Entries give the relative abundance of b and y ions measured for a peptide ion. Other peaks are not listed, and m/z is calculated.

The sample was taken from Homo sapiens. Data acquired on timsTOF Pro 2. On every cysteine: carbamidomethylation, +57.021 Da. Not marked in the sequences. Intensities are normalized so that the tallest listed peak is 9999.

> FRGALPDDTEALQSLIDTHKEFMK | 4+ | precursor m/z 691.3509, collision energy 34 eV
1476.752/5175 <y12>
1173.553/3176 <b11>
1102.516/4118 <b10>
1035.493/2353 <y8>
973.474/6469 <b9>
895.461/6118 <y15^2>
872.426/5292 <b8>
830.940/2470 <y14^2>
819.418/3764 <y6>
795.421/4824 <y13^2>
738.879/9413 <y12^2>
682.359/2705 <y5>
643.822/2588 <b12^2>
631.334/1294 <y10^2>
587.280/6469 <b11^2>
574.792/1294 <y9^2>
554.264/5058 <y4>
551.762/5292 <b10^2>
545.319/6469 <b5>
518.250/9999 <y8^2>
487.241/3647 <b9^2>
460.737/8940 <y7^2>

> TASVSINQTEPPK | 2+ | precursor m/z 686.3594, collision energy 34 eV
1199.627/6616 <y11>
1112.595/3076 <y10>
1031.500/6000 <b10>
1013.526/1999 <y9>
699.367/6616 <y6>
571.309/1538 <y5>
470.261/9076 <y4>
341.218/9999 <y3>
260.124/1538 <b3>

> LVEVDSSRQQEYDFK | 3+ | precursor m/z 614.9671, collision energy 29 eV
1113.532/2156 <y8>
865.405/3713 <y14^2>
829.373/2993 <y6>
815.871/7543 <y13^2>
751.350/1556 <y12^2>
701.815/4431 <y11^2>
644.302/1257 <y10^2>
600.786/4550 <y9^2>
572.271/1377 <y4>
409.208/9999 <y3>
342.202/5746 <b3>
294.181/6767 <y2>

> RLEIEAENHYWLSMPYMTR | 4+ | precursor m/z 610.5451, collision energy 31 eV
955.484/3244 <b8>
821.405/877 <b13^2>
777.889/4736 <b12^2>
667.323/6664 <y5>
628.307/4648 <b10^2>
570.270/1053 <y4>
546.775/9999 <b9^2>
512.319/1930 <b4>
407.207/1842 <y3>
399.235/4824 <b3>

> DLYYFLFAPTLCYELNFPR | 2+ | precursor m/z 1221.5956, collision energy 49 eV
1480.725/5756 <y12>
1409.688/3484 <y11>
1098.504/5605 <y8>
1033.503/1515 <b8>
962.466/8485 <b7>
815.397/6513 <b6>
702.313/4697 <b5>
646.367/9999 <y5>
555.245/6967 <b4>
533.283/3635 <y4>
419.240/3484 <y3>
392.182/5151 <b3>

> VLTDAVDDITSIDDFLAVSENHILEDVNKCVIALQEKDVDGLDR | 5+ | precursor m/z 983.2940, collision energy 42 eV
1358.691/1351 <y12>
1287.654/1351 <y11>
1271.663/2973 <y22^2>
1215.121/1487 <y21^2>
1043.526/6352 <b10>
1036.544/9999 <y18^2>
987.010/3379 <y17^2>
929.988/5268 <y16^2>
829.394/5136 <b8>
714.367/9189 <b7>
674.347/1351 <y6>
575.278/3108 <y5>
500.271/1351 <b5>
460.251/7973 <y4>
459.238/6215 <y8^2>
429.234/3108 <b4>
403.230/8783 <y3>
314.207/1351 <b3>

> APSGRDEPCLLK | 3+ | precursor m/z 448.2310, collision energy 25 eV
1174.589/714 <y10>
810.374/1786 <b8>
759.407/1857 <y6>
636.324/3571 <y11^2>
630.364/1428 <y5>
587.798/9999 <y10^2>
544.282/3357 <y9^2>
542.248/4428 <b10^2>
533.312/1643 <y4>
485.706/1714 <b9^2>
260.197/3071 <y2>

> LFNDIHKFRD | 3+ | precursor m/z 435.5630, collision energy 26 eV
930.479/4077 <y7>
815.452/3056 <y6>
702.368/3440 <y5>
596.299/3120 <y9^2>
565.309/9999 <y4>
522.765/1592 <y8^2>
490.230/2802 <b4>
465.743/9042 <y7^2>
437.214/3056 <y3>
408.230/2739 <y6^2>
351.688/9872 <y5^2>
261.160/764 <b2>

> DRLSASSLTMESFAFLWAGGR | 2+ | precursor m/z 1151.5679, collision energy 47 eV
1472.699/4799 <y13>
1191.567/3999 <b11>
717.353/9198 <b7>
659.362/8398 <y6>
630.321/9198 <b6>
472.251/9999 <b4>
360.199/3999 <y4>